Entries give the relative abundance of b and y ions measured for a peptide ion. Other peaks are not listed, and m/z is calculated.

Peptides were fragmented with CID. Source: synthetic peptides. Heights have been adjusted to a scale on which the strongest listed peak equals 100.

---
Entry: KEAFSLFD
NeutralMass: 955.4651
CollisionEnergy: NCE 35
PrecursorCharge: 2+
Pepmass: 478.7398
masses: [258.145, 281.113, 282.145, 329.182, 338.687, 394.197, 412.221, 563.282, 628.298, 676.366, 699.335, 823.435, 828.377]
heights: [10, 57, 7, 7, 2, 9, 53, 11, 8, 100, 4, 80, 1]
annotation: ["b2+", "y2+", "b5++", "b3+", "b6++", "y3+", "b7++", "b5+", "y5+", "b6+", "y6+", "b7+", "y7+"]

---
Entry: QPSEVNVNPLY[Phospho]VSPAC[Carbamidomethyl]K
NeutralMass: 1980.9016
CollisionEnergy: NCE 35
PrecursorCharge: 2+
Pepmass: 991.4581
masses: [307.143, 313.151, 378.181, 442.193, 475.233, 541.262, 562.265, 614.775, 655.305, 661.334, 664.309, 721.331, 754.373, 770.865, 835.386, 868.416, 878.902, 904.363, 927.429, 965.469, 1017.448, 1078.553, 1114.500, 1228.543, 1321.582, 1327.612, 1420.651, 1441.655, 1507.683, 1540.723, 1675.773, 1756.798, 1835.803]
heights: [4, 2, 2, 3, 50, 3, 36, 4, 2, 30, 2, 2, 12, 9, 4, 10, 15, 20, 28, 12, 6, 5, 88, 100, 5, 19, 4, 37, 3, 6, 1, 2, 4]
annotation: ["y2+", "b3+", "y3+", "b4+", "y4+", "b5+", "y5+", "y10++", "b6+", "y6+", "y11++", "y12++", "b7+", "y13++", "y14++", "b8+", "y15++", "y7+", "y16++", "b9+", "y8+", "b10+", "y9+", "y10+", "b11+", "y11+", "b12+", "y12+", "b13+", "y13+", "b15+", "y15+", "b16+"]

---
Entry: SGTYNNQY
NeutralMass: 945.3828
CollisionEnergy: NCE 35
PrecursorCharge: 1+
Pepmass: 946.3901
masses: [310.140, 409.172, 424.183, 523.215, 538.226, 637.258, 701.289, 765.316, 802.337, 859.358]
heights: [8, 4, 10, 15, 30, 35, 20, 100, 10, 6]
annotation: ["y2+", "b4+", "y3+", "b5+", "y4+", "b6+", "y5+", "b7+", "y6+", "y7+"]

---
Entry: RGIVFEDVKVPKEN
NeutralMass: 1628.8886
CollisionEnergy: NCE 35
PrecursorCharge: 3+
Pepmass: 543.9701
masses: [195.603, 213.645, 244.129, 262.103, 327.214, 351.700, 357.711, 390.198, 407.245, 409.214, 426.282, 458.748, 464.759, 487.251, 522.795, 529.280, 572.330, 573.351, 586.320, 602.814, 620.856, 684.904, 702.393, 708.890, 714.414, 737.401, 749.425, 813.483, 817.420, 916.489, 928.510, 1044.584, 1143.652]
heights: [1, 1, 3, 2, 9, 2, 13, 6, 61, 2, 18, 2, 13, 54, 5, 2, 30, 19, 45, 1, 5, 16, 17, 1, 19, 3, 19, 2, 100, 25, 3, 5, 5]
annotation: ["y3++", "b4++", "y4++", "y2+", "b3+", "b6++", "y6++", "y3+", "y7++", "b7++", "b4+", "b8++", "y8++", "y4+", "b9++", "y9++", "b10++", "b5+", "y5+", "y10++", "b11++", "b12++", "b6+", "y12++", "y6+", "y13++", "b13++", "y7+", "b7+", "b8+", "y8+", "b9+", "b10+"]

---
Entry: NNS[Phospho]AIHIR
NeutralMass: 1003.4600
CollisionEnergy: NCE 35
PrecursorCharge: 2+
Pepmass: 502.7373
masses: [175.119, 229.093, 288.203, 305.195, 359.139, 388.694, 396.091, 415.681, 425.262, 445.716, 467.129, 538.346, 580.213, 609.383, 717.272, 776.381, 830.356, 890.424]
heights: [23, 16, 53, 1, 1, 28, 32, 8, 86, 100, 15, 24, 16, 63, 18, 21, 18, 1]
annotation: ["y1+", "b2+", "y2+", "y5++", "b6++", "y6++", "b3+", "b7++", "y3+", "y7++", "b4+", "y4+", "b5+", "y5+", "b6+", "y6+", "b7+", "y7+"]

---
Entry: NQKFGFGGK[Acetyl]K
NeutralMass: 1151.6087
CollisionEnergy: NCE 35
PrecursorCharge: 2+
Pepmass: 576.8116
masses: [243.109, 317.218, 361.685, 371.204, 374.240, 431.261, 455.761, 503.759, 518.272, 519.790, 635.351, 722.362, 779.383, 782.420, 836.405, 910.515, 1006.510]
heights: [22, 3, 3, 6, 4, 15, 22, 3, 21, 12, 56, 7, 2, 100, 2, 61, 10]
annotation: ["b2+", "y2+", "b6++", "b3+", "y3+", "y4+", "y8++", "b9++", "b4+", "y9++", "y6+", "b6+", "b7+", "y7+", "b8+", "y8+", "b9+"]

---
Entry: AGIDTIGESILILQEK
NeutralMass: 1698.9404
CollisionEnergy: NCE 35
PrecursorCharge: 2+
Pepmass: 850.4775
masses: [276.155, 357.177, 404.214, 458.225, 472.295, 517.298, 536.816, 565.327, 571.309, 621.869, 628.330, 630.382, 672.393, 729.906, 743.466, 757.373, 786.448, 814.959, 856.550, 943.582, 957.489, 1070.573, 1072.625, 1129.646, 1183.657, 1242.730, 1296.741, 1343.778, 1424.800, 1458.805, 1553.842]
heights: [3, 5, 14, 8, 2, 52, 4, 1, 15, 4, 6, 30, 2, 3, 33, 13, 14, 2, 7, 28, 9, 18, 16, 100, 27, 14, 13, 12, 5, 6, 6]
annotation: ["y2+", "b4+", "y3+", "b5+", "y8++", "y4+", "y9++", "y10++", "b6+", "y11++", "b7+", "y5+", "y12++", "y13++", "y6+", "b8+", "y14++", "y15++", "y7+", "y8+", "b10+", "b11+", "y9+", "y10+", "b12+", "y11+", "b13+", "y12+", "b14+", "y13+", "b15+"]

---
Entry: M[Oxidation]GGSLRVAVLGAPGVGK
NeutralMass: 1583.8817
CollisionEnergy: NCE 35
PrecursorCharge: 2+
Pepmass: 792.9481
masses: [303.203, 360.224, 444.242, 457.277, 500.784, 528.314, 529.295, 564.813, 585.336, 613.340, 618.303, 618.893, 641.850, 662.409, 690.920, 698.420, 717.371, 719.430, 719.895, 797.488, 868.525, 887.477, 967.594, 1000.561, 1057.582, 1123.695, 1128.619, 1282.694, 1381.762, 1438.783]
heights: [3, 3, 2, 69, 1, 6, 8, 3, 19, 2, 3, 3, 2, 2, 7, 19, 3, 2, 5, 2, 4, 20, 4, 25, 10, 2, 100, 4, 14, 4]
annotation: ["y3+", "y4+", "b9++", "y5+", "b10++", "y6+", "b11++", "b12++", "y7+", "b13++", "b6+", "y13++", "b14++", "y14++", "y15++", "y8+", "b7+", "y16++", "b16++", "y9+", "y10+", "b9+", "y11+", "b10+", "b11+", "y12+", "b12+", "b14+", "b15+", "b16+"]

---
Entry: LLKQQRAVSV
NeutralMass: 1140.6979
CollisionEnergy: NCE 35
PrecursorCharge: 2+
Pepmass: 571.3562
masses: [205.118, 227.175, 304.187, 355.270, 375.224, 384.248, 394.225, 419.767, 458.272, 469.301, 483.329, 512.817, 514.814, 531.325, 611.388, 659.383, 767.489, 787.442, 838.526, 915.537, 937.594]
heights: [5, 19, 2, 28, 5, 13, 1, 8, 100, 78, 16, 44, 33, 11, 4, 18, 8, 49, 6, 16, 9]
annotation: ["y2+", "b2+", "y3+", "b3+", "y4+", "b6++", "y7++", "b7++", "y8++", "b8++", "b4+", "b9++", "y9++", "y5+", "b5+", "y6+", "b6+", "y7+", "b7+", "y8+", "b8+"]

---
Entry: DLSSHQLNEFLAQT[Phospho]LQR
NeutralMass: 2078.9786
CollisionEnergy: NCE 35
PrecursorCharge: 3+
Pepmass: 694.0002
masses: [229.118, 270.624, 299.141, 303.178, 316.150, 391.196, 398.689, 416.262, 448.217, 455.231, 512.738, 528.766, 540.241, 586.273, 593.287, 597.276, 642.815, 650.308, 668.300, 678.333, 706.850, 725.334, 742.362, 781.384, 796.371, 832.869, 839.409, 882.925, 889.411, 909.455, 926.441, 953.441, 1024.469, 1056.524, 1171.538, 1185.566, 1284.622, 1355.659]
heights: [6, 3, 3, 24, 5, 5, 21, 18, 3, 21, 40, 18, 16, 46, 70, 31, 100, 30, 26, 36, 2, 33, 41, 12, 86, 7, 37, 8, 45, 24, 24, 66, 10, 57, 12, 30, 11, 2]
annotation: ["b2+", "b5++", "y4++", "y2+", "b3+", "b7++", "y6++", "y3+", "b8++", "y7++", "b9++", "y8++", "b5+", "b10++", "y9++", "y4+", "b11++", "y10++", "b6+", "b12++", "y11++", "y5+", "b13++", "b7+", "y6+", "b14++", "y13++", "y14++", "b15++", "y7+", "y15++", "b16++", "b9+", "y8+", "b10+", "y9+", "b11+", "b12+"]